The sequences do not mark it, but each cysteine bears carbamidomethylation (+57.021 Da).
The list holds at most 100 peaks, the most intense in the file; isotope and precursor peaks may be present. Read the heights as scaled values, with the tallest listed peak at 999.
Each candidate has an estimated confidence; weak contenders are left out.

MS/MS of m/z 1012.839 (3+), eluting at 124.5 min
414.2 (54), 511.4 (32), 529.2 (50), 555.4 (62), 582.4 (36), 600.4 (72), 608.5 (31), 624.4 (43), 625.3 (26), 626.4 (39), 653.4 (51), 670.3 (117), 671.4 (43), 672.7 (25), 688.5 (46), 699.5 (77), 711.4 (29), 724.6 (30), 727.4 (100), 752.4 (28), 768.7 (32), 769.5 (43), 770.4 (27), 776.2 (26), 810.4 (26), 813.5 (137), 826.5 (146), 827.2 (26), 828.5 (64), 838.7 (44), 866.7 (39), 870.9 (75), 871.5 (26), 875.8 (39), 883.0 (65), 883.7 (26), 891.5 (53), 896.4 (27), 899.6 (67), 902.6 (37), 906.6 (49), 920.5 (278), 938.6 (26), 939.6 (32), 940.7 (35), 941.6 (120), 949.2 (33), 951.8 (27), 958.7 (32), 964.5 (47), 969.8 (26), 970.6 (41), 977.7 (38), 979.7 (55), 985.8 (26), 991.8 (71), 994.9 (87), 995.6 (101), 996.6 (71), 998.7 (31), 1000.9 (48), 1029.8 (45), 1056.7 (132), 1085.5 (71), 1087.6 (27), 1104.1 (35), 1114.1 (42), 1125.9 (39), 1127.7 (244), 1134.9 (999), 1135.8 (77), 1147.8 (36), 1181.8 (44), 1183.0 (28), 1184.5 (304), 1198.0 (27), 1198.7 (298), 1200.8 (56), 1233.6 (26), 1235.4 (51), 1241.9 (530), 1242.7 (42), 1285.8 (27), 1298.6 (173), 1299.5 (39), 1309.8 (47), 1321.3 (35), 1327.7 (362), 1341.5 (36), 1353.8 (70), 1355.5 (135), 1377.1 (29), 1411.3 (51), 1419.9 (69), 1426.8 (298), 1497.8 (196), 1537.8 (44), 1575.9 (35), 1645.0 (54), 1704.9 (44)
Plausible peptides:
1) (+26.02)-TAENLDVPIYLHPAPVNSDIYQSYYK (prob. 35%)
Precursor neutral mass: 3035.495 Da
Peak labels: 964.5 y7, 891.5 y15++, 1134.9 y19++, 1184.5 y20++, 1241.9 y21++, 1298.6 y22++, 1419.9 y24++, 555.4 b5, 670.3 b6, 769.5 b7, 752.4 b7-NH3, 1355.5 y23++ or b24-H2O++, 671.4 b6 13C, 770.4 b7 13C

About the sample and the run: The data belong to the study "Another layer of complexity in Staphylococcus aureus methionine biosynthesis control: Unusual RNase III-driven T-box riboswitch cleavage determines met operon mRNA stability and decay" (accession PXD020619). The origin of the sample is Staphylococcus aureus subsp. aureus str. Newman. Proteins were subjected to digestion with trypsin. Fragmentation: CID. Fragment tolerance: 0.5 m/z.